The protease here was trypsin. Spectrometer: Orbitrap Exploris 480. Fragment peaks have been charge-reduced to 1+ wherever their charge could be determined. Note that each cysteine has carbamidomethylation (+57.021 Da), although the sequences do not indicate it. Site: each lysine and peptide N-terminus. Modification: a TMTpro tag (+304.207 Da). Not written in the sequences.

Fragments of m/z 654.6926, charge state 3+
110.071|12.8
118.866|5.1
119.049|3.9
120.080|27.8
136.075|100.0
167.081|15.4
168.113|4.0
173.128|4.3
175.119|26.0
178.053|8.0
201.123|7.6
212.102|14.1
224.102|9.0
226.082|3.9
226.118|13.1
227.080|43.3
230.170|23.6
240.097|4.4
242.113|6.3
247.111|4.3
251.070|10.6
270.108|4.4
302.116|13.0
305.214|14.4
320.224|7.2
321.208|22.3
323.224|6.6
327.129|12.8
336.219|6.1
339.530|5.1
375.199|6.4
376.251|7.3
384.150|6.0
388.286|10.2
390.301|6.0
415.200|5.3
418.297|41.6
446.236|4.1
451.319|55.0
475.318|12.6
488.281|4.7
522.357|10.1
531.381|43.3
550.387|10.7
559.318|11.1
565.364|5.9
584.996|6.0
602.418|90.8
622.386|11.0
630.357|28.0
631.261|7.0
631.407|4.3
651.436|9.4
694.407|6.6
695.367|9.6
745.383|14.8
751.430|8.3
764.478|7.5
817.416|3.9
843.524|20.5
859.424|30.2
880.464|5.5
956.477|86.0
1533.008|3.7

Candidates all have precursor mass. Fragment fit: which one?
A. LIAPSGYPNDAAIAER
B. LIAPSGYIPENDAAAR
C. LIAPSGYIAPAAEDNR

Choose A, LIAPSGYPNDAAIAER.

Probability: 99%
Assignments:
136.075 immonium Y
175.119 y1
212.102 int PN
224.102 int PSG-H2O
242.113 int PSG
305.214 whole tag
327.129 int PND
375.199 y3
390.301 a1
418.297 b1
488.281 y4
531.381 b2
559.318 y5
602.418 b3
630.357 y6
745.383 y7
843.524 b6
859.424 y8
956.477 y9